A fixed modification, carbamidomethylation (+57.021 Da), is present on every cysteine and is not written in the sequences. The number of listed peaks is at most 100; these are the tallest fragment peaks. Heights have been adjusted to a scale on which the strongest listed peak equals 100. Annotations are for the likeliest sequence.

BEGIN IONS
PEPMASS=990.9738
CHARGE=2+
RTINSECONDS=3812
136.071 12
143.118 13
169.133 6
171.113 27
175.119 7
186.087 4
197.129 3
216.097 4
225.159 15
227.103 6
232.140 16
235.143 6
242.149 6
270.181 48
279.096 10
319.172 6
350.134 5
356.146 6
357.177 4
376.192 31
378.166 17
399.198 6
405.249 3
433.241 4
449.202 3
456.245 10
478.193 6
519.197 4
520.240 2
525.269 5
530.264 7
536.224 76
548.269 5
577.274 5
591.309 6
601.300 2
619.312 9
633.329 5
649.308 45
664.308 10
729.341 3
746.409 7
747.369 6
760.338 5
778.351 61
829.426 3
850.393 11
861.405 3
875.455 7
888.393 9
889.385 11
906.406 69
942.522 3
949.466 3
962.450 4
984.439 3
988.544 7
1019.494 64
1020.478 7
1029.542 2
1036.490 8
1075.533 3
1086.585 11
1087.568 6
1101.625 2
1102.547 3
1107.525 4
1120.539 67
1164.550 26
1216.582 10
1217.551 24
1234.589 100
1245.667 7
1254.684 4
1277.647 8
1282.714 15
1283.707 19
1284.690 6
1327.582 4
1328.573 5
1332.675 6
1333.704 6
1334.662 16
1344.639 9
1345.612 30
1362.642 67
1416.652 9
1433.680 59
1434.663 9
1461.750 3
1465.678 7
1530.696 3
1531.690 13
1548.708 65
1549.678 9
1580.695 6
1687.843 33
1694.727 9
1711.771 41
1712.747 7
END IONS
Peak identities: 143.12 a(2); 171.11 b(2); 175.12 y(1); 216.10 internal NT; 232.14 y(2); 242.15 internal LQ; 270.18 b(3); 279.10 internal YD; 319.17 y(3); 350.13 internal YDA; 376.19 y(4); 378.17 internal VYD; 405.25 a(4); 433.24 b(4); 449.20 internal VYDA; 478.19 internal YDAQ; 519.20 y(5)-NH3; 530.26 b(5)-H2O; 536.22 y(5); 548.27 b(5); 591.31 a(6); 601.30 b(6)-H2O; 619.31 b(6); 649.31 y(6); 747.37 b(7); 760.34 y(7)-H2O; 778.35 y(7); 861.41 b(8); 888.39 y(8)-H2O; 889.39 y(8)-NH3; 906.41 y(8); 962.45 b(9); 1019.49 y(9); 1075.53 b(10); 1120.54 y(10); 1216.58 y(11)-H2O; 1217.55 y(11)-NH3; 1234.59 y(11); 1344.64 y(12)-H2O; 1345.61 y(12)-NH3; 1362.64 y(12); 1416.65 y(13)-NH3; 1433.68 y(13); 1530.70 y(14)-H2O; 1531.69 y(14)-NH3; 1548.71 y(14); 1694.73 y(15)-NH3; 1711.77 y(15)
Leading candidate: GLVYDAQNTLQEICGSGR
Certainty: confident, 99%
Molecular formula: C82H133N25O30S
Theoretical neutral mass: 1979.9371 Da
Mass error: -2.0 ppm
Explained intensity: 74%
Backbone bonds with an ion: 16 of 17
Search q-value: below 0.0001
Protein: Eukaryotic translation initiation factor 3 subunit C (NIP1, A0A8S8ZJD4)
Protein positions: 569-586
Measured neutral mass: 1979.933 Da
Likely interfering peptide: KGDLLGSGTISGPVPEESGSLLELSEGGKR/3 at m/z 990.52, with 633.33 y(6); 875.46 y(8); 942.52 b(10); 988.54 y(9); 1086.59 b(12); 1101.63 y(10); 1461.75 y(14); 1687.84 y(16)

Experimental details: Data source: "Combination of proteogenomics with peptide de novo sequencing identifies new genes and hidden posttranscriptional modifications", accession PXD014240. Biological source: Sordaria macrospora. Recorded for this sample: strain: R19027 (wild type); genotype: wild type; genome: PRJNA391581; material: mycelium; time: 7 days; medium: BMM liquid medium; method: trypsin digestion, pH 8. The peptides come from proteins digested with trypsin.